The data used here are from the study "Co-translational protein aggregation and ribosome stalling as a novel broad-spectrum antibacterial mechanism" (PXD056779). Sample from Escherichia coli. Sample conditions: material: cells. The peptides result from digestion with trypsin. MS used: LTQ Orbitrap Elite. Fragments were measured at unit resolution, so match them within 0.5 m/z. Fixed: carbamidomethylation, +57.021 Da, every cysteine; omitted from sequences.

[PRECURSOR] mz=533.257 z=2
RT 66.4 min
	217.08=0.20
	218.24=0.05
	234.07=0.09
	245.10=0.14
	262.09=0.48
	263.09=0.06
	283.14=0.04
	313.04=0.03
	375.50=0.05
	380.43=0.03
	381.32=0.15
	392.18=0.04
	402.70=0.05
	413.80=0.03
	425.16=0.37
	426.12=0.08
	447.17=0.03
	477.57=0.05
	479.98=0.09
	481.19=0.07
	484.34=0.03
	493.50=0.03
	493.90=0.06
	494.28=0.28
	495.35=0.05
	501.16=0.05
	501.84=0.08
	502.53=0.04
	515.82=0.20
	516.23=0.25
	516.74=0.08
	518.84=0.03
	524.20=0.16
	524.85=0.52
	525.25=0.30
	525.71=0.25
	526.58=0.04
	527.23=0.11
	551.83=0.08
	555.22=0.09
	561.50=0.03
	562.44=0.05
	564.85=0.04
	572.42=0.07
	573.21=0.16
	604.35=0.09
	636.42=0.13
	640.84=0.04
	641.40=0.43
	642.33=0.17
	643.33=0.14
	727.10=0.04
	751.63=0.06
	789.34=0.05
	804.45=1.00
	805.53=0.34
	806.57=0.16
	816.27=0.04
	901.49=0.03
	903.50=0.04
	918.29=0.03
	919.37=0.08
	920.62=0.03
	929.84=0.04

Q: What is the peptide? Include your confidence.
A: FNYFIM[+15.9949]SK
Assignment confidence: firm, 99%

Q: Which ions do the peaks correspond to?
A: y2-NH3 at 217.08, y2 or a2 at 234.07, b2-NH3 at 245.10, b2 at 262.09, y3 at 381.32, y6²⁺ at 402.70, b3 at 425.16, b3+i at 426.12, y4 at 494.28, y4+i at 495.35, prec-H2O²⁺ at 524.20, b4-NH3 at 555.22, y5 at 641.40, y5+i at 642.33, y6 at 804.45, y6+i at 805.53, b7 at 919.37

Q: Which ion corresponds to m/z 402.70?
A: The identity of the m/z 402.70 peak is y6²⁺: the last 6 residues (YFIMSK), charge 2+.

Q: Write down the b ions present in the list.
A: b2, b3 and b7.

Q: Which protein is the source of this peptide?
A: Phosphoribosylaminoimidazole-succinocarboxamide synthase (purC, P0A7D9), residues 53 to 60.